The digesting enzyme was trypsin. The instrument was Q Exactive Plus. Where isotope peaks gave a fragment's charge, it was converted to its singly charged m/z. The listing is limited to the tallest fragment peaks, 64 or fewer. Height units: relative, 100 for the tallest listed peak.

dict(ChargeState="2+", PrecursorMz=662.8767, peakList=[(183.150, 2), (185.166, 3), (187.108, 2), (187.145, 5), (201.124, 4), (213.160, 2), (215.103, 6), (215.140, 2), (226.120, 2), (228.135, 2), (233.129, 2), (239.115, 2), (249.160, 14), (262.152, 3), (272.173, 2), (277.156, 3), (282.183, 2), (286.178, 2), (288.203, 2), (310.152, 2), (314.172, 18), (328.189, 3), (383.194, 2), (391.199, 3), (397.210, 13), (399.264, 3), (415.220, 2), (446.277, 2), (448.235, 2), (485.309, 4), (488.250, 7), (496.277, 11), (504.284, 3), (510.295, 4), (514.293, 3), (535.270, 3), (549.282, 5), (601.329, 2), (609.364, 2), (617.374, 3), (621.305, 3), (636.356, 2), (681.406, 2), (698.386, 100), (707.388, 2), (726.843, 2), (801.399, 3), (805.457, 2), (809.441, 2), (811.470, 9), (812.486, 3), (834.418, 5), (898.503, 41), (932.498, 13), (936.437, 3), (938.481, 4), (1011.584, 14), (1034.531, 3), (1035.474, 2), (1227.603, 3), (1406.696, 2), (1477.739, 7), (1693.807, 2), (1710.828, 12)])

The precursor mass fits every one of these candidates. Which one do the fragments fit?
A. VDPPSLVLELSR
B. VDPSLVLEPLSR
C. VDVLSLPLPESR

The answer is C.

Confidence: confident, 99%
Annotated peaks:
- y2 +SR, 262.152
- y3 +E, 391.199
- y4 +P, 488.250
- y5 +L, 601.329
- y6 +P, 698.386
- y7 +L, 811.470
- y8 +S, 898.503
- y9 +L, 1011.584
- b2 +VD, 215.103
- b3 +V, 314.172
- b5 +LS, 514.293
- b5-H2O, 496.277
- b6-H2O, 609.364
- a2, 187.108
- a3, 286.178
- int(VL-CO), 185.166
- int(LS), 201.124
- int(VL), 213.160
- int(DVL), 328.189
- int(DVLS), 415.220